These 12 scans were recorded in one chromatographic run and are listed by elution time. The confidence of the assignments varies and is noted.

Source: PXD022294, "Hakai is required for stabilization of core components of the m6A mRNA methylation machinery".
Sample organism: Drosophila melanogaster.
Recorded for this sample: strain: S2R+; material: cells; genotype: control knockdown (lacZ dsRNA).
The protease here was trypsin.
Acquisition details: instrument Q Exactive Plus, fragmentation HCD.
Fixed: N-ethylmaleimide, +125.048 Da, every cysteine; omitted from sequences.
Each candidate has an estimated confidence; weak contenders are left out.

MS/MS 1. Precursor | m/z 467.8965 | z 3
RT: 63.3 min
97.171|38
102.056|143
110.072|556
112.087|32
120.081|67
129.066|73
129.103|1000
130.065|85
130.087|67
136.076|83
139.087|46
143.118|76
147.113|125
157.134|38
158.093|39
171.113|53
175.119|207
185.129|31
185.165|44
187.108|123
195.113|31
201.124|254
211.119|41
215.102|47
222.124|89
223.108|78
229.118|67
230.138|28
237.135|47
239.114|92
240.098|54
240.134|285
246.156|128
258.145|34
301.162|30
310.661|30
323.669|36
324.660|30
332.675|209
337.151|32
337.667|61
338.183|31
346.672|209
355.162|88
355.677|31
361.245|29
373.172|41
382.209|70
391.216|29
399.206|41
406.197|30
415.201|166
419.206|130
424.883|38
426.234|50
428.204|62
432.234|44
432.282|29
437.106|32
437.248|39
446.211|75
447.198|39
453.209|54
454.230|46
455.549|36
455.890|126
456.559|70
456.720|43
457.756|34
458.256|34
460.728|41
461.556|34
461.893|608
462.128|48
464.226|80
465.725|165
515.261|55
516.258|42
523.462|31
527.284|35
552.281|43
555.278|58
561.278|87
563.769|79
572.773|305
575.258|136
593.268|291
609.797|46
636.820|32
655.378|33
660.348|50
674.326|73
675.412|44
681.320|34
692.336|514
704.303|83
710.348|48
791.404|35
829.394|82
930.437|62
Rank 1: EKDVTHVEW(diox)AR (fairly high, 90%)
Modifications: dioxidation on W9
Calculated monoisotopic mass: 1400.6684 Da
Error: -0.5 ppm
Source protein: Adenylyl cyclase-associated protein (capt, Q9VPX6)
Position in protein: 492-502
Organism: Drosophila melanogaster
Assignments: 102.056 is a1, 110.072 is imm. H, 112.087 is imm. R-NH3, 158.093 is y1-NH3, 175.119 is y1, 187.108 is int. DV-CO, 201.124 is int. VT, 211.119 is int. TH-CO, 215.102 is int. DV, 229.118 is int. VE, 237.135 is int. HV, 239.114 is int. TH, 240.134 is b2-H2O, 246.156 is y2, 258.145 is b2, 337.667 is y5-H2O²⁺, 338.183 is int. VTH, 346.672 is y5²⁺, 355.162 is b3-H2O, 355.677 is b6²⁺, 373.172 is b3, 406.197 is y6-H2O²⁺, 415.201 is y6²⁺, 424.883 is y10³⁺, 437.248 is int. VTHV, 447.198 is y3-NH3, 453.209 is int. DVTH, 454.230 is b4-H2O, 456.720 is y7-H2O²⁺, 460.728 is b8-H2O²⁺, 461.893 is parent-H2O³⁺, 464.226 is y3, 465.725 is y7²⁺, 515.261 is y8²⁺, 555.278 is b5-H2O, 563.769 is y9-H2O²⁺, 572.773 is y9²⁺, 575.258 is y4-H2O, 593.268 is y4, 636.820 is y10²⁺, 674.326 is y5-H2O, 692.336 is y5, 710.348 is b6, 791.404 is b7-H2O, 829.394 is y6, 930.437 is y7

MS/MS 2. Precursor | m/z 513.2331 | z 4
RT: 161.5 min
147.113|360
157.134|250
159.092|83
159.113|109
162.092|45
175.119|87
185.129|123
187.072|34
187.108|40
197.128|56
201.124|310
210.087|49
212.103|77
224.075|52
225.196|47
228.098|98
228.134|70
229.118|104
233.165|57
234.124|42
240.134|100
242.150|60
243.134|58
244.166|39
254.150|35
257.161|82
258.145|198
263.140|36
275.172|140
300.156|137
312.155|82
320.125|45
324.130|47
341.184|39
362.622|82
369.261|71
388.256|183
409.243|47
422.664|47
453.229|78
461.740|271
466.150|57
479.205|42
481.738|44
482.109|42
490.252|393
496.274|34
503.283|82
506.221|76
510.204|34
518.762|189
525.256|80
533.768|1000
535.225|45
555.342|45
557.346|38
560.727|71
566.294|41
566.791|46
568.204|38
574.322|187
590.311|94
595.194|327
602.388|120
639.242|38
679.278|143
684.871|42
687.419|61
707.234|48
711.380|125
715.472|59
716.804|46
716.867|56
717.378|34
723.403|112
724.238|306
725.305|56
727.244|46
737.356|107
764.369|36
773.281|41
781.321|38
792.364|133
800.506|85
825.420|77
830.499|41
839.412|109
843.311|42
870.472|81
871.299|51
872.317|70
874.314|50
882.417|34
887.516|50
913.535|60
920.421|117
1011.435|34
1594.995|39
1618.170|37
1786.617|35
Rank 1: LADLEEFISGPNHADIQK + an iron(III) ion in place of three protons (+52.911 Da) (site open) (fairly high, 90%)
Source protein: Clathrin heavy chain (Chc, P29742)
Position in protein: 1184-1201
Organism: Drosophila melanogaster
Assignments: 147.113 is y1, 157.134 is a2, 185.129 is b2, 187.072 is int. AD, 201.124 is int. IS, 212.103 is int. PN, 229.118 is int. DL, 242.150 is int. IQ, 257.161 is y2-H2O, 258.145 is y2-NH3, 275.172 is y2, 300.156 is b3, 324.130 is int. HAD, 388.256 is y3, 453.229 is y8-NH3²⁺, 461.740 is y8²⁺, 481.738 is y9-NH3²⁺, 482.109 is int. ADLE(fe), 490.252 is y9²⁺, 503.283 is y4, 525.256 is y10-NH3²⁺, 533.768 is y10²⁺, 535.225 is int. PNHAD, 574.322 is y5, 590.311 is y11²⁺, 595.194 is b5, 711.380 is y6, 724.238 is b6, 825.420 is y7, 843.311 is a7, 871.299 is b7

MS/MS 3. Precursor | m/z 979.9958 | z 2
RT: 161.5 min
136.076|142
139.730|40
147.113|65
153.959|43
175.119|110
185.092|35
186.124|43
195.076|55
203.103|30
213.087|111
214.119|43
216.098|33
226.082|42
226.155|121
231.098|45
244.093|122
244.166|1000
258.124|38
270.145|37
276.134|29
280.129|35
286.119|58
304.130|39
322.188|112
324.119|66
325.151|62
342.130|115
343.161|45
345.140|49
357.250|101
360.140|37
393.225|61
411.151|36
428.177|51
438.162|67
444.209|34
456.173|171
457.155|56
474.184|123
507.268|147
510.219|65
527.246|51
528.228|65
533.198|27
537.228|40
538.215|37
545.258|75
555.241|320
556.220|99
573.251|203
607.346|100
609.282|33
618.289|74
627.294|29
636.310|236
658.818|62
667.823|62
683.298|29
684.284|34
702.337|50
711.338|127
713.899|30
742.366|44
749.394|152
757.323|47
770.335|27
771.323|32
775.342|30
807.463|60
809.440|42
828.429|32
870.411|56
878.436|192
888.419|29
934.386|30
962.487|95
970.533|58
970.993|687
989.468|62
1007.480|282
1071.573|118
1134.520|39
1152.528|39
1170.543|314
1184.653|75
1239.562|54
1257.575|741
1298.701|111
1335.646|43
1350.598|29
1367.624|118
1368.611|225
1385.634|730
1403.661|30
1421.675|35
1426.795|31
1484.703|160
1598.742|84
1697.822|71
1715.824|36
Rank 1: (ac)-FNNDKNLTYTVSYIPK (fairly high, 85%); alternatively anything else (very low, 15%)
Modifications: acetylation on the N-terminus
Calculated monoisotopic mass: 1957.9785 Da
Error: -0.8 ppm
Source protein: Filamin-A (cher, Q9VEN1)
Position in protein: 307-322
Organism: Drosophila melanogaster
Assignments: 136.076 is imm. Y, 147.113 is y1, 226.155 is y2-H2O, 244.166 is y2, 276.134 is a2, 286.119 is b2-H2O, 304.130 is b2, 357.250 is y3, 533.198 is b4, 607.346 is y5, 618.289 is b10-H2O²⁺, 627.294 is b10²⁺, 667.823 is b11-H2O²⁺, 711.338 is b12-H2O²⁺, 713.899 is y12²⁺, 757.323 is b6-H2O, 775.342 is b6, 807.463 is y7, 828.429 is y14²⁺, 870.411 is b7-H2O, 888.419 is b7, 970.533 is y8, 970.993 is parent-H2O²⁺, 989.468 is b8, 1071.573 is y9, 1134.520 is b9-H2O, 1152.528 is b9, 1184.653 is y10, 1298.701 is y11, 1421.675 is b12-H2O, 1426.795 is y12, 1697.822 is b14-H2O, 1715.824 is b14

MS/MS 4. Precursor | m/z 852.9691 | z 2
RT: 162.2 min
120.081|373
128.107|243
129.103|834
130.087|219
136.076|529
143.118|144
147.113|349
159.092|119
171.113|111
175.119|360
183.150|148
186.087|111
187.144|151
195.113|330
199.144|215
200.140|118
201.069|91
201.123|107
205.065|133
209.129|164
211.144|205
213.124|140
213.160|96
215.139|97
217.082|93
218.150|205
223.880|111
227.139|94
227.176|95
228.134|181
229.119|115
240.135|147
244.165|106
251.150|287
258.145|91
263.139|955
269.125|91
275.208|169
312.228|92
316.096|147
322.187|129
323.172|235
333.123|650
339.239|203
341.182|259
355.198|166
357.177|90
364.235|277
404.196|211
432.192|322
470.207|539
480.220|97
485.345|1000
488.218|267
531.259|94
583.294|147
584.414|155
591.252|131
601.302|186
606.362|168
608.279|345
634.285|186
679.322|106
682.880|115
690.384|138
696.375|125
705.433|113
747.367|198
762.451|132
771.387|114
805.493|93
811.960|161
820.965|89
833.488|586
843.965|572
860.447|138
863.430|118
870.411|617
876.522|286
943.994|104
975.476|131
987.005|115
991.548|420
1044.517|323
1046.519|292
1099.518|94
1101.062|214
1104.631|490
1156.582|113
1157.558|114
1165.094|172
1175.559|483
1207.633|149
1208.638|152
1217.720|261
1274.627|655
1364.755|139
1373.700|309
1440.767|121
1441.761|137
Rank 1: (ac)-LGQM(ox)ILDYEVPLKK (very low, 30%); alternatively anything else (medium, 70%)
Assignments: 128.107 is a1, 129.103 is y1-H2O, 130.087 is y1-NH3, 136.076 is imm. Y, 147.113 is y1, 195.113 is b2-H2O, 213.124 is b2, 275.208 is y2, 323.172 is b3-H2O, 333.123 is int. GQM(ox), 339.239 is int. PLK, 341.182 is b3, 470.207 is b4-H2O, 485.345 is y4, 488.218 is b4, 583.294 is b5-H2O, 584.414 is y5, 601.302 is b5, 682.880 is y11²⁺, 696.375 is b6-H2O, 820.965 is parent-CH4SO²⁺, 843.965 is parent-H2O²⁺, 876.522 is y7, 991.548 is y8, 1104.631 is y9, 1217.720 is y10, 1364.755 is y11

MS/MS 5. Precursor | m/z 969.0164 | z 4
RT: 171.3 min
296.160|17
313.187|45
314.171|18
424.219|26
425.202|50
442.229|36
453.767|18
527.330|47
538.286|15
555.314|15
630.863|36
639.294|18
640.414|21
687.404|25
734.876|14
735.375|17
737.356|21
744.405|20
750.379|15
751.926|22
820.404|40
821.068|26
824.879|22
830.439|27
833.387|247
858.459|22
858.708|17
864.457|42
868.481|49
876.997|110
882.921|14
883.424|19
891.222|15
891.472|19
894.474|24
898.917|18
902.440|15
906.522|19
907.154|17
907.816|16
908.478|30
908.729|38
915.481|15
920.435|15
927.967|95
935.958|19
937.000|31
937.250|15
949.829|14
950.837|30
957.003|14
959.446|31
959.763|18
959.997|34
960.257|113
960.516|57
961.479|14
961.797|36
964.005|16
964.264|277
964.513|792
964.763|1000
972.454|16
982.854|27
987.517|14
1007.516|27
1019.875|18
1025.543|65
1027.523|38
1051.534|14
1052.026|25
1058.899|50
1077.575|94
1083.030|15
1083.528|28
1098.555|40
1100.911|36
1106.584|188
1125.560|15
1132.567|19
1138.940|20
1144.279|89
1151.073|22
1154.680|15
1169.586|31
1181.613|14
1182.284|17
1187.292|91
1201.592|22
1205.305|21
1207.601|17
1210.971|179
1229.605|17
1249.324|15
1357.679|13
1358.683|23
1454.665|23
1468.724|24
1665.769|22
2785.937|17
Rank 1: QLAELSGVQVEDLHRESIDHIEIPSAVPGNPPLRR with an M+1 precursor (fairly high, 90%)
Modifications: none
Calculated monoisotopic mass: 3871.0340 Da
Source protein: Isoleucine--tRNA ligase, cytoplasmic (IleRS, Q8MSW0)
Position in protein: 495-529
Organism: Drosophila melanogaster
Assignments: 296.160 is b3-NH3, 313.187 is b3, 314.171 is int. LAE, 424.219 is b4-H2O, 425.202 is b4-NH3, 442.229 is b4, 453.767 is y8²⁺, 538.286 is b5-NH3, 555.314 is b5, 630.863 is y12²⁺, 687.404 is y13²⁺, 751.926 is y14²⁺, 868.481 is y23³⁺, 876.997 is y16²⁺, 906.522 is y8, 908.478 is b9-H2O, 949.829 is y25³⁺, 964.264 is parent-H2O⁴⁺, 964.513 is parent-NH3⁴⁺, 964.763 is parent-NH3⁴⁺ isotope, 982.854 is y26³⁺, 1051.534 is b19-H2O²⁺, 1052.026 is b19-NH3²⁺, 1077.575 is y29³⁺, 1106.584 is y30³⁺, 1144.279 is y31³⁺, 1187.292 is y32³⁺, 1210.971 is y33³⁺

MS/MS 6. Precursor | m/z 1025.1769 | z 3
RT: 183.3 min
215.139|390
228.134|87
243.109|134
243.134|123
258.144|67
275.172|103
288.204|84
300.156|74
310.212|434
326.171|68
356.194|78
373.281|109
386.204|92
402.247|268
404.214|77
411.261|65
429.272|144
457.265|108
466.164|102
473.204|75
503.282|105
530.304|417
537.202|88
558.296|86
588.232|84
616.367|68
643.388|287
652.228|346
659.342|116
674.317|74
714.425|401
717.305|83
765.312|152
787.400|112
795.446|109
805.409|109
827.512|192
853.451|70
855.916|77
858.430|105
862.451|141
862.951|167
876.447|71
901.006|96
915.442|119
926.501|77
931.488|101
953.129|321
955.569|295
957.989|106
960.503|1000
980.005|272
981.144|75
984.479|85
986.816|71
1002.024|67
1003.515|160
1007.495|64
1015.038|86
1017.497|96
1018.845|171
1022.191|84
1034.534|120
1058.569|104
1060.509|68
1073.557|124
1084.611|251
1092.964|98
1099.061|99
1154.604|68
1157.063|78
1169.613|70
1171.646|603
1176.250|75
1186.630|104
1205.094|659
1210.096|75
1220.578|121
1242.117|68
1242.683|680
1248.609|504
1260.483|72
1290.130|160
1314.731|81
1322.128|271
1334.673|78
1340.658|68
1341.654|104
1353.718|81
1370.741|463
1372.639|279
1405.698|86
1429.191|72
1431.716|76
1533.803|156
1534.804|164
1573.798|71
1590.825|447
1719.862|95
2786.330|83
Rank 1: LTLTM(ox)SPDEAYEDKFKQAELELVEQK with an M+2 precursor (high, 99%)
Modifications: oxidation on M5
Calculated monoisotopic mass: 3070.5056 Da
Source protein: Presequence protease, mitochondrial (CG3107, Q9V9E3)
Position in protein: 525-550
Organism: Drosophila melanogaster
Assignments: 215.139 is b2, 258.144 is y2-NH3, 275.172 is y2, 310.212 is b3-H2O, 386.204 is y3-H2O, 404.214 is y3, 411.261 is b4-H2O, 429.272 is b4, 503.282 is y4, 558.296 is b5-H2O, 616.367 is y5, 795.446 is y13²⁺, 915.442 is y23³⁺, 953.129 is y24³⁺, 986.816 is y25³⁺, 1034.534 is y17²⁺, 1058.569 is y9, 1099.061 is y18²⁺, 1169.613 is y10-NH3, 1186.630 is y10, 1205.094 is y20²⁺, 1248.609 is y21²⁺, 1290.130 is y22-CH4SO²⁺, 1314.731 is y11, 1322.128 is y22²⁺, 1340.658 is y23-CH4SO²⁺, 1372.639 is y23²⁺, 1429.191 is y24²⁺

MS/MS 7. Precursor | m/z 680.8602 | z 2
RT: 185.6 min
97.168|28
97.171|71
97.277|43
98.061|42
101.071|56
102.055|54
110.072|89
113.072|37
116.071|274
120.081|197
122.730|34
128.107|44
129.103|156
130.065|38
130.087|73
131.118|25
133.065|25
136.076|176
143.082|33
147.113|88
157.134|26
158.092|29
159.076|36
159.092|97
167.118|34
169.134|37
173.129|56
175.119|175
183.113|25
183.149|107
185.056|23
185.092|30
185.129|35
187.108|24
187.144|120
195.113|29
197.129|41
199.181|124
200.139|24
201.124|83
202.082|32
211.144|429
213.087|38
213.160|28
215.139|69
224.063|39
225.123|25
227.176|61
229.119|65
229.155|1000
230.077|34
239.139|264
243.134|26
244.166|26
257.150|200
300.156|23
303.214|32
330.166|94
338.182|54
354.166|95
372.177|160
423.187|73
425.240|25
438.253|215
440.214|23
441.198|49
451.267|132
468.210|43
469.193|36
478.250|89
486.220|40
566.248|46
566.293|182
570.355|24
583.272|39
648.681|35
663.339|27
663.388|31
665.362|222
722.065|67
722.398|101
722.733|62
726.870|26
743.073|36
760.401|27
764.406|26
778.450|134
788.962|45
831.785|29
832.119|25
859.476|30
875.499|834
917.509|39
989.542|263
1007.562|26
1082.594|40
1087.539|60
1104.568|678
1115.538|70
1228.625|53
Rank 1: (ac)-TIDNPIVDLYR (very low, 25%); alternatively anything else (medium, 75%)
Assignments: 116.071 is a1, 136.076 is imm. Y, 158.092 is y1-NH3, 175.119 is y1, 183.149 is int. PI-CO, 201.124 is int. ID-CO, 202.082 is int. DN-CO, 211.144 is int. PI, 213.160 is int. IV, 229.119 is int. ID, 229.155 is a2, 230.077 is int. DN, 239.139 is b2-H2O, 257.150 is b2, 338.182 is y2, 354.166 is b3-H2O, 372.177 is b3, 425.240 is int. PIVD, 438.253 is y7²⁺, 440.214 is int. IDNP, 451.267 is y3, 468.210 is b4-H2O, 469.193 is b4-NH3, 486.220 is b4, 566.248 is b5-NH3, 566.293 is y4, 583.272 is b5, 665.362 is y5, 778.450 is y6, 875.499 is y7, 989.542 is y8, 1087.539 is y9-NH3, 1104.568 is y9

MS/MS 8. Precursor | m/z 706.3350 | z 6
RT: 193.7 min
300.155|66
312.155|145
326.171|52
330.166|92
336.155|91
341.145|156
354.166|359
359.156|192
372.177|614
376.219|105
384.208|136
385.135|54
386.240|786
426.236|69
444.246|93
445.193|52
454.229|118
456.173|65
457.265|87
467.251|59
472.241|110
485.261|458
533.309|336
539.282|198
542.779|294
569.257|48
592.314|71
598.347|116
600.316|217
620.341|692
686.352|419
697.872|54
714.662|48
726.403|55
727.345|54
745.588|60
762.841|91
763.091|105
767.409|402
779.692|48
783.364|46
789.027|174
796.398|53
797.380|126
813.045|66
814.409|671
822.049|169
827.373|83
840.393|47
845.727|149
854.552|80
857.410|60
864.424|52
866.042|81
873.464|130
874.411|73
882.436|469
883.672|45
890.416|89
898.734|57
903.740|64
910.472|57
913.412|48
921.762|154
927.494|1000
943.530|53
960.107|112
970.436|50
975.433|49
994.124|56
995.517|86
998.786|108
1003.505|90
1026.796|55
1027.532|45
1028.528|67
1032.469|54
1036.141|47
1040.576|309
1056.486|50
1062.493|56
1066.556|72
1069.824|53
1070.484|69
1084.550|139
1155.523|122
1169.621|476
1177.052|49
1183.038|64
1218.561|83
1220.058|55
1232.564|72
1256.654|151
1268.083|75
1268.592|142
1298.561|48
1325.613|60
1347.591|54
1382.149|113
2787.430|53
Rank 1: AADTIDDPGAWEENFKSHHDSKPYGPEAVALDFSFPAAK with an M+2 precursor (low, 55%); alternatively anything else (low, 45%)
Assignments: 300.155 is int. EAV, 312.155 is int. DTI-H2O, 330.166 is int. DTI, 341.145 is b4-H2O, 359.156 is b4, 384.208 is y7²⁺, 385.135 is int. DDPG, 386.240 is y4, 444.246 is a5, 445.193 is int. DTID, 454.229 is b5-H2O, 472.241 is b5, 533.309 is y5, 569.257 is b6-H2O, 620.341 is y6, 767.409 is y7, 864.424 is y8-H2O, 882.436 is y8, 995.517 is y9, 1066.556 is y10, 1155.523 is b32³⁺, 1347.591 is b24-H2O²⁺

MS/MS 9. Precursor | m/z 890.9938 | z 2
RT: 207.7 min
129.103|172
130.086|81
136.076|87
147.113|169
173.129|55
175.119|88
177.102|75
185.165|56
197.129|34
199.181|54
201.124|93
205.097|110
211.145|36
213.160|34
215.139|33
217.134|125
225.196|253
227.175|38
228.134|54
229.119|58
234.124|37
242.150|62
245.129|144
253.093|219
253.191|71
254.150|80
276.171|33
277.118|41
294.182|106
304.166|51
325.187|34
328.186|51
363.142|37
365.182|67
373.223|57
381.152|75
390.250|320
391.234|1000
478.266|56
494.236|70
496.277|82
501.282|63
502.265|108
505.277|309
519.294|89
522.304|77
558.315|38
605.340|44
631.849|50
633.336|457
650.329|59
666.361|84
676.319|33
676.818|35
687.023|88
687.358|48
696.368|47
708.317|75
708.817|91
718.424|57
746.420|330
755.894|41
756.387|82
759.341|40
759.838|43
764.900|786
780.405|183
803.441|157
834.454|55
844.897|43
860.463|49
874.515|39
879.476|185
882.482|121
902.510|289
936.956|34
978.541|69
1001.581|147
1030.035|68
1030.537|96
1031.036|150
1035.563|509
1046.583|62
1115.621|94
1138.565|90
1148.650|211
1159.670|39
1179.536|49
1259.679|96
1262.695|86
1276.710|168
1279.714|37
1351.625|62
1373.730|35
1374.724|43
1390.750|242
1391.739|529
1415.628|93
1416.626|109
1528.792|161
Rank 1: (+26)-LLHDQLGVVNFQPFK (medium, 75%); alternatively anything else (very low, 25%)
Assignments: 129.103 is y1-H2O, 130.086 is y1-NH3, 147.113 is y1, 217.134 is int. PF-CO, 225.196 is a2, 242.150 is int. QL, 245.129 is int. PF, 253.093 is int. HD, 253.191 is b2, 276.171 is y2-H2O, 294.182 is y2, 373.223 is y3-H2O, 381.152 is int. HDQ, 390.250 is b3, 391.234 is y3, 494.236 is int. LHDQ, 501.282 is y4-H2O, 502.265 is y4-NH3, 505.277 is b4, 519.294 is y4, 558.315 is b10²⁺, 605.340 is a5, 631.849 is b11²⁺, 633.336 is b5, 666.361 is y5, 696.368 is y12²⁺, 718.424 is a6, 746.420 is b6, 755.894 is y13-H2O²⁺, 756.387 is y13-NH3²⁺, 764.900 is y13²⁺, 780.405 is y6, 803.441 is b7, 874.515 is a8, 879.476 is y7, 882.482 is parent-NH3²⁺, 902.510 is b8, 978.541 is y8, 1001.581 is b9, 1035.563 is y9, 1115.621 is b10, 1148.650 is y10, 1259.679 is y11-NH3, 1262.695 is b11, 1276.710 is y11, 1373.730 is b12-NH3, 1374.724 is b12-NH3 isotope, 1390.750 is b12, 1391.739 is y12, 1528.792 is y13

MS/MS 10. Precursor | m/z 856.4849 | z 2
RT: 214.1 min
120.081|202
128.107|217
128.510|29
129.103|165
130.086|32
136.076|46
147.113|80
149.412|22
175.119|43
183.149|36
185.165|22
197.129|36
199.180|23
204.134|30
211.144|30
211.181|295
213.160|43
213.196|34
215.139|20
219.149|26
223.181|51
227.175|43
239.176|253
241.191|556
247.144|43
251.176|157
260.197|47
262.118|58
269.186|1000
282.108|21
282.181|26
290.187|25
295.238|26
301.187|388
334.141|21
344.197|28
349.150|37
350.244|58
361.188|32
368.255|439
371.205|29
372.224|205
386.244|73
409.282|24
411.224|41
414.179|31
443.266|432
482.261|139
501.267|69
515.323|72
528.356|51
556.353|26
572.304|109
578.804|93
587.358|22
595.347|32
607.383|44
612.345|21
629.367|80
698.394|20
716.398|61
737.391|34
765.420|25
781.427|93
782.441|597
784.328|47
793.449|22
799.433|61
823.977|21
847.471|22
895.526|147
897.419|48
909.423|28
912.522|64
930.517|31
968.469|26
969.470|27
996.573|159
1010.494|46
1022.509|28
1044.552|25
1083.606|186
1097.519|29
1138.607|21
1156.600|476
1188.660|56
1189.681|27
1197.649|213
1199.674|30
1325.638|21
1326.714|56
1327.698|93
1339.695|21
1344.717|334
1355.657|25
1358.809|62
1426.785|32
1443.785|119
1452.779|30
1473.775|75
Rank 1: (ac)-LLVFNSTLPIAEAPGK (medium, 80%); alternatively anything else (very low, 20%)
Assignments: 120.081 is imm. F, 128.107 is a1, 129.103 is y1-H2O, 130.086 is y1-NH3, 147.113 is y1, 183.149 is int. LP-CO, 185.165 is int. LV-CO, 197.129 is int. TL-H2O, 204.134 is y2, 211.144 is int. LP, 213.160 is int. LV, 215.139 is int. TL, 219.149 is int. VF-CO, 241.191 is a2, 247.144 is int. VF, 251.176 is b2-H2O, 262.118 is int. FN, 269.186 is b2, 282.181 is int. PIA, 301.187 is y3, 349.150 is int. FNS, 350.244 is b3-H2O, 361.188 is int. VFN, 368.255 is b3, 372.224 is y4, 411.224 is int. PIAE, 482.261 is int. PIAEA, 501.267 is y5, 515.323 is b4, 572.304 is y6, 612.345 is b5-NH3, 629.367 is b5, 698.394 is b6-H2O, 716.398 is b6, 765.420 is y8-NH3, 782.441 is y8, 799.433 is b7-H2O, 895.526 is y9, 912.522 is b8-H2O, 996.573 is y10, 1083.606 is y11, 1197.649 is y12, 1326.714 is y13-H2O, 1327.698 is y13-NH3, 1344.717 is y13, 1443.785 is y14

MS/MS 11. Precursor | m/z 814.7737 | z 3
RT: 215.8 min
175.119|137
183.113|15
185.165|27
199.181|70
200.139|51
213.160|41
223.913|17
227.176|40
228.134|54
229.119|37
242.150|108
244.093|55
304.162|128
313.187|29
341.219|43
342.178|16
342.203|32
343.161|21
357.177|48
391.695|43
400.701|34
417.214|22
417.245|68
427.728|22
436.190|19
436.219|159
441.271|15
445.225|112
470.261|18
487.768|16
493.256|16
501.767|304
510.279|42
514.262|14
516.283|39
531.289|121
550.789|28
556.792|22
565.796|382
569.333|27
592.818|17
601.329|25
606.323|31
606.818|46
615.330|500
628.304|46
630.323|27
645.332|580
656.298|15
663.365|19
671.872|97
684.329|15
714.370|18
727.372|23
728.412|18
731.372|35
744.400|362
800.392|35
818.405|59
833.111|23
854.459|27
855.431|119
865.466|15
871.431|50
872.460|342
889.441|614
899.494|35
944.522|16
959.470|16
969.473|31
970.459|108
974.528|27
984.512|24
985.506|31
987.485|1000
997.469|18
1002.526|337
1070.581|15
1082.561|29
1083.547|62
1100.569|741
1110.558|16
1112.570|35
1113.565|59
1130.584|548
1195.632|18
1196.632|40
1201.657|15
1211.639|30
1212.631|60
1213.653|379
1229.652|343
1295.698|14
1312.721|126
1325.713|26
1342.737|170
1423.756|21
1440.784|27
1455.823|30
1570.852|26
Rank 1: (+26)-KFDVNTSAIQVLIDQVNNLER (medium, 70%); alternatively anything else (very low, 30%)
Assignments: 175.119 is y1, 185.165 is int. VL-CO, 199.181 is int. LI-CO, 200.139 is int. QV-CO, 213.160 is int. VL, 227.176 is int. LI, 228.134 is int. QV, 229.119 is int. ID, 242.150 is int. IQ, 244.093 is int. DQ, 304.162 is y2, 313.187 is int. AIQ, 341.219 is int. IQV, 342.178 is int. QVN, 342.203 is int. LID, 343.161 is int. DQV, 357.177 is int. IDQ, 400.701 is b7-H2O²⁺, 417.214 is b3, 417.245 is y3, 427.728 is y7-H2O²⁺, 436.219 is b8-H2O²⁺, 441.271 is int. VLID, 445.225 is b8²⁺, 470.261 is int. LIDQ, 493.256 is b9-NH3²⁺, 501.767 is b9²⁺, 514.262 is y4-NH3, 516.283 is b4, 531.289 is y4, 550.789 is y9²⁺, 556.792 is b10-H2O²⁺, 565.796 is b10²⁺, 606.323 is b11-H2O²⁺, 606.818 is b11-NH3²⁺, 615.330 is b11²⁺, 628.304 is y5-NH3, 630.323 is b5, 645.332 is y5, 663.365 is b12-NH3²⁺, 671.872 is b12²⁺, 727.372 is y6-NH3, 728.412 is b13²⁺, 731.372 is b6, 744.400 is y6, 800.392 is b7-H2O, 818.405 is b7, 855.431 is y7-NH3, 871.431 is b8-H2O, 872.460 is y7, 889.441 is b8, 899.494 is b16²⁺, 969.473 is y8-H2O, 970.459 is y8-NH3, 974.528 is a9, 984.512 is b9-H2O, 985.506 is b9-NH3, 987.485 is y8, 1002.526 is b9, 1082.561 is y9-H2O, 1083.547 is y9-NH3, 1100.569 is y9, 1112.570 is b10-H2O, 1113.565 is b10-NH3, 1130.584 is b10, 1195.632 is y10-H2O, 1196.632 is y10-NH3, 1201.657 is a11, 1211.639 is b11-H2O, 1212.631 is b11-NH3, 1213.653 is y10, 1229.652 is b11, 1295.698 is y11-NH3, 1312.721 is y11, 1325.713 is b12-NH3, 1342.737 is b12, 1423.756 is y12-NH3, 1440.784 is y12, 1455.823 is b13, 1570.852 is b14

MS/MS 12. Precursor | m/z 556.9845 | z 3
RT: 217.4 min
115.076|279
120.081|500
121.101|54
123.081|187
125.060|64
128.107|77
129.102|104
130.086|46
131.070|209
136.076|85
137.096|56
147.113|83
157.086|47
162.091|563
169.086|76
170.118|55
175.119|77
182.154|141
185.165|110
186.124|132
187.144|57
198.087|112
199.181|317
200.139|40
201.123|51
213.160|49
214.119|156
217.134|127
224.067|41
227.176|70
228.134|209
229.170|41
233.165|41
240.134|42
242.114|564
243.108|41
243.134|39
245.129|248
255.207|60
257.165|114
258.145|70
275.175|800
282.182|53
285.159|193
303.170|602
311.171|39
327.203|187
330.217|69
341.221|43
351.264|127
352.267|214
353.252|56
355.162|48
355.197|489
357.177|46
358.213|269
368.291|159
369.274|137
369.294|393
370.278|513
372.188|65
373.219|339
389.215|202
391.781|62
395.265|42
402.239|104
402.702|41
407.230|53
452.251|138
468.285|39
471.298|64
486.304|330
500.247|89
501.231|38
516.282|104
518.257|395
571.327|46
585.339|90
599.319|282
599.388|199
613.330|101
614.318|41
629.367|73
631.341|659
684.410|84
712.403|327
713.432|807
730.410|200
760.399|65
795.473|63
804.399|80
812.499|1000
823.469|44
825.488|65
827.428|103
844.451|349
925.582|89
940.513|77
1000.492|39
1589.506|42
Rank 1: (+26)-TNIPFLLNVLENQK (fairly high, 90%)
Modifications: an acetaldehyde adduct on the N-terminus
Calculated monoisotopic mass: 1667.9247 Da
Error: +4.2 ppm
Source protein: Pyruvate carboxylase (Pcb, Q0E9E2)
Position in protein: 459-472
Organism: Drosophila melanogaster
Assignments: 120.081 is imm. F, 129.102 is y1-H2O, 130.086 is y1-NH3, 147.113 is y1, 214.119 is a2, 242.114 is b2, 258.145 is y2-NH3, 327.203 is a3, 341.221 is int. LLN, 355.197 is b3, 357.177 is int. LEN, 358.213 is int. IPF, 372.188 is y3-NH3, 389.215 is y3, 452.251 is b4, 471.298 is int. IPFL, 500.247 is y4-H2O, 501.231 is y4-NH3, 518.257 is y4, 571.327 is a5, 585.339 is int. PFLLN, 599.319 is b5, 613.330 is y5-H2O, 614.318 is y5-NH3, 631.341 is y5, 684.410 is a6, 712.403 is b6, 730.410 is y6, 825.488 is b7, 827.428 is y7-NH3, 844.451 is y7, 940.513 is y8-NH3